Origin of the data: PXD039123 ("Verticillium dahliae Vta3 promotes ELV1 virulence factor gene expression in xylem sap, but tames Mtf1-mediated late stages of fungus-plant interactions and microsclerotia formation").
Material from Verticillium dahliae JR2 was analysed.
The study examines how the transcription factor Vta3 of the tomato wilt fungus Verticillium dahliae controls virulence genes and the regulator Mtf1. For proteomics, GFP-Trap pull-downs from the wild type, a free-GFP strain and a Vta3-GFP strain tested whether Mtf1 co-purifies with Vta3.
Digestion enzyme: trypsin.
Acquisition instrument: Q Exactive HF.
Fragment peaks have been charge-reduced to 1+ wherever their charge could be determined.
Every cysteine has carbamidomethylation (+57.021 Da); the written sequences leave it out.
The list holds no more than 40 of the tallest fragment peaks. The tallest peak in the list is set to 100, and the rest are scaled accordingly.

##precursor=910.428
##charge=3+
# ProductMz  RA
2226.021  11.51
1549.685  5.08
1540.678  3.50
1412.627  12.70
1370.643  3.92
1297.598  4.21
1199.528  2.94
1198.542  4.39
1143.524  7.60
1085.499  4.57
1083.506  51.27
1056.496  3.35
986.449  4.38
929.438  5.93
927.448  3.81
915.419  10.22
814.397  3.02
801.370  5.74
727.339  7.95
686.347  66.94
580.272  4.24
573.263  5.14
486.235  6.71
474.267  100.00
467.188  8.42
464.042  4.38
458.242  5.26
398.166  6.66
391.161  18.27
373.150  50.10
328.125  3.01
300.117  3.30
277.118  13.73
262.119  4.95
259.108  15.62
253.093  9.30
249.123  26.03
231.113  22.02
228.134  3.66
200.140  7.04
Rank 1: EFNLSETVFLHDVDPANDPDPTTR [confident]
Modifications: none; Matched intensity: 84%; Order not fixed by the main ion series: E1-F2, S5-L10, P19-D20, P21-R24
Fragment assignments: 474.267 y4; 686.347 y6; 801.370 y7; 915.419 y8; 986.449 y9; 1083.506 y10; 1198.542 y11; 1297.598 y12; 1412.627 y13; 1549.685 y14; 2226.021 y20; 277.118 b2; 391.161 b3; 259.108 b2-H2O; 373.150 b3-H2O; 486.235 b4-H2O; 573.263 b5-H2O; 249.123 a2; 200.140 int(NL-CO); 228.134 int(NL); 253.093 int(HD); 262.119 int(FN); 398.166 int(DPAN); 467.188 int(HDVD)